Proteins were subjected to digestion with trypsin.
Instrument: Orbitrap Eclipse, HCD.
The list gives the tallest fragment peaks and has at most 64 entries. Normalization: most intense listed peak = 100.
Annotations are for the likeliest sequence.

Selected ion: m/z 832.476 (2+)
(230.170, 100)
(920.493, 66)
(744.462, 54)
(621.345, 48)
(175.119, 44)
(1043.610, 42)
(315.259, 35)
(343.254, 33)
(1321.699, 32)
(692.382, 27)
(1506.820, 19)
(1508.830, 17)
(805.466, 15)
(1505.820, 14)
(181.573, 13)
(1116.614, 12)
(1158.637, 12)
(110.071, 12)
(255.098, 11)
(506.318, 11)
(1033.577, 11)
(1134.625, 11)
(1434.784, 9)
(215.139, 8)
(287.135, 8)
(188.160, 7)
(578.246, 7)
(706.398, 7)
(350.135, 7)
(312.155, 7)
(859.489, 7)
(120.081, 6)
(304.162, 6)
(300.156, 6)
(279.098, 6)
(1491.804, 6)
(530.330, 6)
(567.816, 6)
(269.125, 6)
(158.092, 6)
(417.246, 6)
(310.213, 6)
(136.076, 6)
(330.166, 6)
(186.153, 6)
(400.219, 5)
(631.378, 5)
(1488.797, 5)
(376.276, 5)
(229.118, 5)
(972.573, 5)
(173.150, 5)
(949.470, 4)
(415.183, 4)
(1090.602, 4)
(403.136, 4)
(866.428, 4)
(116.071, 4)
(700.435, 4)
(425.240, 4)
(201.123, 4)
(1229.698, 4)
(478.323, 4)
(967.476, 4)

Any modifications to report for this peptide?
Yes; a TMT 6/10/11-plex tag on the N-terminus.

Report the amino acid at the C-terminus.
That is arginine (R).

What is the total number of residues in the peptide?
It contains 12 residues.

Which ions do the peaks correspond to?
- 175.12: y1
- 304.16: y2
- 417.25: y3
- 530.33: y4
- 631.38: y5
- 744.46: y6
- 859.49: y7
- 972.57: y8
- 1043.61: y9
- 1158.64: y10
- 1321.70: y11
- 343.25: b1
- 506.32: b2
- 621.35: b3
- 692.38: b4
- 805.47: b5
- 920.49: b6
- 1033.58: b7
- 1134.63: b8
- 158.09: y1-NH3
- 287.14: y2-NH3
- 400.22: y3-NH3
- 1116.61: b8-H2O
- 1229.70: b9-H2O
- 315.26: a1
- 478.32: a2
- 201.12: int LD-CO
- 215.14: int IT
- 229.12: int LD
- 279.10: int YD
- 300.16: int DAL
- 312.16: int DIT-H2O
- 330.17: int DIT
- 350.14: int YDA
- 415.18: int DALD
- 136.08: imm. Y
- 230.17: tag ion

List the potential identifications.
[TMT6plex]-IYDALDITLIER
Confidence: very strong
Alternative assignments: -

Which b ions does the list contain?
b1, b2, b3, b4, b5, b6, b7 and b8.